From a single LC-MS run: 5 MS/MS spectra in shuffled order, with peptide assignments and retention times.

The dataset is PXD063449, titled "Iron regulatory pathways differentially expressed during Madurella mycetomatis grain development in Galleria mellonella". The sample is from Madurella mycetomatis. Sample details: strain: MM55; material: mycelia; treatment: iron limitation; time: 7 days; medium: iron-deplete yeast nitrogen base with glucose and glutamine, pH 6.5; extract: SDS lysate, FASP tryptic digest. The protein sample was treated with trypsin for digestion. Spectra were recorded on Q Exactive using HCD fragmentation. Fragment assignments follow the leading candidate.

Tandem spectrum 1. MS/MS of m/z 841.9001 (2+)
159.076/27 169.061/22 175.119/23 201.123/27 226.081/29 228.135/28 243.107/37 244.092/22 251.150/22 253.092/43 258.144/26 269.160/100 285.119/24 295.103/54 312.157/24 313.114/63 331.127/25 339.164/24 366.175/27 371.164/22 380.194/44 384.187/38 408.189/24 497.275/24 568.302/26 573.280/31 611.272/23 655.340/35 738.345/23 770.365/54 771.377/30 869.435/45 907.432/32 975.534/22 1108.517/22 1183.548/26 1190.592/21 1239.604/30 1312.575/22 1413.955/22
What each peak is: 269.160 y2 +HL, 384.187 y3 +D, 497.275 y4 +L, 568.302 y5 +A, 655.340 y6 +S, 770.365 y7 +D, 869.435 y8 +V, 1239.604 y11 +NQQ, 244.092 b3 +EGG, 331.127 b4 +S, 251.150 y2-H2O, 366.175 y3-H2O, 1108.517 y10-NH3, 169.061 b2-H2O, 226.081 b3-H2O, 313.114 b4-H2O, 159.076 a2, 201.123 internal SI, 228.135 internal IN, 243.107 internal NQ, 253.092 internal DH, 258.144 internal GSI, 371.164 internal NQQ
Candidate: EGGSINQQVDSALDHL (0.99)
Recorded at 61.3 min

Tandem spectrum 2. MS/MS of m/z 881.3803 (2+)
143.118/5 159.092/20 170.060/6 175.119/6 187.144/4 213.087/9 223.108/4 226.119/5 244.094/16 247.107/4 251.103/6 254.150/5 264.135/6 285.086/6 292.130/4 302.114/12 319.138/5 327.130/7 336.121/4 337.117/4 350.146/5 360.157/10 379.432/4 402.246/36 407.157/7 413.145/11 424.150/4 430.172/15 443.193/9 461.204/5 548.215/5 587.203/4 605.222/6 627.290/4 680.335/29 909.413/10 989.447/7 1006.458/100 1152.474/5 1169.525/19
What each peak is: 175.119 y1 +R, 402.246 y4 +AVG, 680.335 y6 +YD, 909.413 y9 +GGD, 1006.458 y10 +P, 1169.525 y11 +Y, 302.114 b2 +WD, 430.172 b3 +Q, 413.145 b3-NH3, 244.094 internal DQ, 264.135 internal QY-CO, 292.130 internal QY, 327.130 internal PGGD, 336.121 internal GDY, 407.157 internal DQY, 605.222 internal PGGDYD, 159.092 immonium W
Candidate: WDQYYPGGDYDAVGR (0.99)
Recorded at 48.4 min

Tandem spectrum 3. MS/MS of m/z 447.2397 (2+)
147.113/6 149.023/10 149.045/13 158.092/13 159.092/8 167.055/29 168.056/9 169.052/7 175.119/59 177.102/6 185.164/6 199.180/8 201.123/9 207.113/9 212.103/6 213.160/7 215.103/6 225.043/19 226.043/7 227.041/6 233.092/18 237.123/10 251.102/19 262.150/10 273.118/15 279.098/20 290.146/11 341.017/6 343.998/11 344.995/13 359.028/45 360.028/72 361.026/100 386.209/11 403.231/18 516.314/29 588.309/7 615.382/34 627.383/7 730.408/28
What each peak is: 175.119 y1 +R, 290.146 y2 +D, 403.231 y3 +I, 516.314 y4 +L, 615.382 y5 +V, 730.408 y6 +D, 279.098 b2 +YD, 158.092 y1-NH3, 273.118 y2-NH3, 251.102 a2
Candidate: YDVLIDR (0.99)
Recorded at 34.8 min

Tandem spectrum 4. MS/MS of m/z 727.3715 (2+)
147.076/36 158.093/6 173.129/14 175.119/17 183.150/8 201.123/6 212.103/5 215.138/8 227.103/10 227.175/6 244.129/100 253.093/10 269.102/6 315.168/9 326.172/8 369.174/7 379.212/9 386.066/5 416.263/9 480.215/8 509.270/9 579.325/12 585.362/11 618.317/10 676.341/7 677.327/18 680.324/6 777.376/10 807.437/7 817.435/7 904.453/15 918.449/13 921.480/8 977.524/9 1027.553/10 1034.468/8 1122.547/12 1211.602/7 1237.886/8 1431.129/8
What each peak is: 147.076 y1 +Q, 244.129 y2 +P, 315.168 y3 +A, 579.325 b5, 807.437 b7 +DL, 921.480 b8 +N, 227.103 y2-NH3, 369.174 y4-NH3, 212.103 b2-H2O, 326.172 b3-NH3, 676.341 b6-H2O, 677.327 b6-NH3, 904.453 b8-NH3, 215.138 internal TI, 253.093 internal HD
Candidate: QTIVHDLNFAAPQ (0.90)
Recorded at 49.0 min

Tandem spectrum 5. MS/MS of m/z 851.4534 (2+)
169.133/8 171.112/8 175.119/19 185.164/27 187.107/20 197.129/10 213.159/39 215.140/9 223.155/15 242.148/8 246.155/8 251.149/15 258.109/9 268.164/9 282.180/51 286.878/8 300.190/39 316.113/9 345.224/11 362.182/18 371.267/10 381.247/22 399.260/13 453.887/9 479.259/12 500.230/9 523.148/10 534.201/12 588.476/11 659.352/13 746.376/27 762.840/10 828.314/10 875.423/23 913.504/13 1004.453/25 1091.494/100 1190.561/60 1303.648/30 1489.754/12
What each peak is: 175.119 y1 +R, 246.155 y2 +A, 345.224 y3 +V, 659.352 y6 +ANE, 746.376 y7 +S, 875.423 y8 +E, 1004.453 y9 +E, 1091.494 y10 +S, 1190.561 y11 +V, 1303.648 y12 +L, 1489.754 y14 +SV, 213.159 b2 +LV, 300.190 b3 +S, 399.260 b4 +V, 282.180 b3-H2O, 381.247 b4-H2O, 185.164 a2, 371.267 a4, 171.112 internal VA, 187.107 internal VS
Candidate: LVSVLVSEESANEVAR (0.99)
Recorded at 46.4 min